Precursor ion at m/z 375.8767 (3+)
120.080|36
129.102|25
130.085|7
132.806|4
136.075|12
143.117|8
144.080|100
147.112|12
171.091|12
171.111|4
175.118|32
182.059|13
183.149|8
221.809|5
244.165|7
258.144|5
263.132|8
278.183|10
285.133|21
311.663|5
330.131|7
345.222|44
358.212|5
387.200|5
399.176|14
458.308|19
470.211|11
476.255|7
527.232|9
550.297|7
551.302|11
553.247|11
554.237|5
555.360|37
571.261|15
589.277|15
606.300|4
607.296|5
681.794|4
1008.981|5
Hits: {"FHNATPLGIR": 0.99}
Modified residues: none | Molecular formula: C51H80N16O13 | Share of listed intensity explained: 48% | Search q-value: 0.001 | Source protein: DeHydrogenases, Short chain (CELE_H04M03.3, Q9TYR0) | Residues: 188-197 | Organism: Caenorhabditis elegans | Order taken from the database: F1-H2, G8-I9
Fragment matches: 175.118 -> y1; 345.222 -> y3; 458.308 -> y4; 555.360 -> y5; 278.183 -> y5^2; 285.133 -> b2; 399.176 -> b3; 470.211 -> b4; 571.261 -> b5; 476.255 -> b9^2; 553.247 -> b5-H2O; 554.237 -> b5-NH3; 143.117 -> internal-LG-CO; 171.111 -> internal-LG; 120.080 -> imm. F

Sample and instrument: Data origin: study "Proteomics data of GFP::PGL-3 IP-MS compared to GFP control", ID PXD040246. Sample origin: Caenorhabditis elegans. Recorded for this sample: material: embryos; treatment: heat stress (26 °C); extract: GFP-Trap immunoprecipitation. The protease used was trypsin. Mass spectrometer Orbitrap Exploris 480, fragmentation HCD.